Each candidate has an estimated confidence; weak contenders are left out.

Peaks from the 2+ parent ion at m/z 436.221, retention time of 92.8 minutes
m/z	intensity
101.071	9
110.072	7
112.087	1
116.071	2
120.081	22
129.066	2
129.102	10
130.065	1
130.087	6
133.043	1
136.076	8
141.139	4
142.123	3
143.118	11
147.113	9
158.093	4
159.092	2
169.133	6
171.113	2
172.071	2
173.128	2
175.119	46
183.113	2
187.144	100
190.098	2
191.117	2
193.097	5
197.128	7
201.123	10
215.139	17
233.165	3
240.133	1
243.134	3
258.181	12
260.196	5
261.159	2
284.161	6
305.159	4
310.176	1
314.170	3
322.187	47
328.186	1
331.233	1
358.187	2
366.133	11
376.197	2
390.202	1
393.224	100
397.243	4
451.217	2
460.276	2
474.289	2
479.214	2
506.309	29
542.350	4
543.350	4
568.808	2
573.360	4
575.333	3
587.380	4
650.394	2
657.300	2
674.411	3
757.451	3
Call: TIC[Trioxidation]LAFR (confidence 90%)
Formula: C37H62N10O12S
Calculated mass: 870.4269 Da
Explained intensity: 68%
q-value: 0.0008
Protein match: Plasma membrane calcium-transporting ATPase 1 (Atp2b1, G5E829)
Residues: 647-653
What each peak is: 112.087 is immonium R-NH3, 120.081 is immonium F, 158.093 is y1-NH3, 175.119 is y1, 187.144 is a2, 197.128 is b2-H2O, 215.139 is b2, 305.159 is y2-NH3, 322.187 is y2, 366.133 is b3, 376.197 is y3-NH3, 393.224 is y3, 479.214 is b4, 506.309 is y4, 657.300 is y5

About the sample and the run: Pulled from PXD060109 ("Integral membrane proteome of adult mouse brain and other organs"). The sample was prepared from Mus musculus. Sample details: genotype: wild type; material: forebrain; extract: integral membrane fraction (carbonate-extracted); time: adult. Protease: trypsin.